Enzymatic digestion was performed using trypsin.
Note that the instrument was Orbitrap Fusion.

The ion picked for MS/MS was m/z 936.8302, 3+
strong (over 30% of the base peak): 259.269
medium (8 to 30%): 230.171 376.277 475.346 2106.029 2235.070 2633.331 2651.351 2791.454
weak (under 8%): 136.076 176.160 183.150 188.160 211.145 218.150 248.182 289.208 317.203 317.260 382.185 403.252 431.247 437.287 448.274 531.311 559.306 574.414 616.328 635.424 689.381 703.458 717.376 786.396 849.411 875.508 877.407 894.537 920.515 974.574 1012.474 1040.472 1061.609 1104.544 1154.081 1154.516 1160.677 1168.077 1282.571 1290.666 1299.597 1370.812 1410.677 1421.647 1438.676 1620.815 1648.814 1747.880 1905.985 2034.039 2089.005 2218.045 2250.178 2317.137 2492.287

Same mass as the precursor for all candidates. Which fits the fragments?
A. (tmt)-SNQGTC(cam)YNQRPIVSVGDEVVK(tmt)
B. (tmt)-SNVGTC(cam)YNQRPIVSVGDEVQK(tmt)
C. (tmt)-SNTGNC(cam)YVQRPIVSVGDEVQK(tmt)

Candidate A, (tmt)-SNQGTC(cam)YNQRPIVSVGDEVVK(tmt). b and y ions matched to peaks: 26 for A, 4 for B and 4 for C.

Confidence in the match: confident, 99%
Assigned peaks: 376.277: y1; 475.346: y2; 574.414: y3; 703.458: y4; 875.508: y6; 974.574: y7; 1061.609: y8; 531.311: y8^2+; 1160.677: y9; 1370.812: y11; 2250.178: y18; 2492.287: y20; 317.203: b1; 431.247: b2; 559.306: b3; 616.328: b4; 717.376: b5; 877.407: b6; 1040.472: b7; 1154.516: b8; 1282.571: b9; 1438.676: b10; 1648.814: b12; 1747.880: b13; 2106.029: b17; 2235.070: b18; 1421.647: b10-NH3; 2089.005: b17-NH3; 2218.045: b18-NH3; 289.208: a1; 403.252: a2; 689.381: a5; 849.411: a6; 1012.474: a7; 1410.677: a10; 1620.815: a12; 183.150: int PI-CO; 211.145: int PI; 136.076: imm(Y); 230.171: tag ion